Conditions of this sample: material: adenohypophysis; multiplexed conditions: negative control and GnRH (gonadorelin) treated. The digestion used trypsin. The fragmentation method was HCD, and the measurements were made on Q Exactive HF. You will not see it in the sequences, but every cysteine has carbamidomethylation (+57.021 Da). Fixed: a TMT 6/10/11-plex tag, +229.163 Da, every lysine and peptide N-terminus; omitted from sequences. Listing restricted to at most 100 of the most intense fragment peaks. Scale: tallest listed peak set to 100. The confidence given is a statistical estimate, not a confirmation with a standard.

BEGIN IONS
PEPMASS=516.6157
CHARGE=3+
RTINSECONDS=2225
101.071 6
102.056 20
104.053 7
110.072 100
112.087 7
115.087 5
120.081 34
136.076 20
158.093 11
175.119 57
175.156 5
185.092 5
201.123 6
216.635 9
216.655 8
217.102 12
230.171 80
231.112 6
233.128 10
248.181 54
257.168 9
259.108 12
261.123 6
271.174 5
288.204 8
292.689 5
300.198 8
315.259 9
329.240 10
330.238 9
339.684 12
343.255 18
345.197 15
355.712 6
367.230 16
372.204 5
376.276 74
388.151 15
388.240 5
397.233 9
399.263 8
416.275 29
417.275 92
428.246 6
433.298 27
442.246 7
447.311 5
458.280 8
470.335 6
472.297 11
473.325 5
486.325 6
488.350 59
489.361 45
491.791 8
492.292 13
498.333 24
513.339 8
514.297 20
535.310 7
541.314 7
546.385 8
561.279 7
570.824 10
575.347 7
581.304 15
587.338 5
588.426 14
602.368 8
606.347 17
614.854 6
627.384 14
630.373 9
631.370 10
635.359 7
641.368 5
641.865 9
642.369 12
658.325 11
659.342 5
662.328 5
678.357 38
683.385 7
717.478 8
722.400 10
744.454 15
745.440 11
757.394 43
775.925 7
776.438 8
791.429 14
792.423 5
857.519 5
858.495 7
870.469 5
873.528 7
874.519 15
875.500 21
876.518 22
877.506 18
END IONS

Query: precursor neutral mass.
A neutral mass of 1546.825 Da follows from (m/z − 1.00728) × 3.

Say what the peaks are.
175.119 is y1, 581.304 is y5, 678.357 is y6, 339.684 is y6²⁺, 791.429 is y7, 345.197 is b1, 442.246 is b2, 541.314 is b3, 642.369 is b4, 757.394 is b5, 870.469 is b6, 158.093 is y1-NH3, 112.087 is imm. R-NH3, 136.076 is imm. Y, 230.171 is tag ion

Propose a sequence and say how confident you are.
DPVTDIPYATAR
How sure: high, 99%

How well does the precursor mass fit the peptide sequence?
We calculate m/z 516.6137, so the error is +3.8 ppm.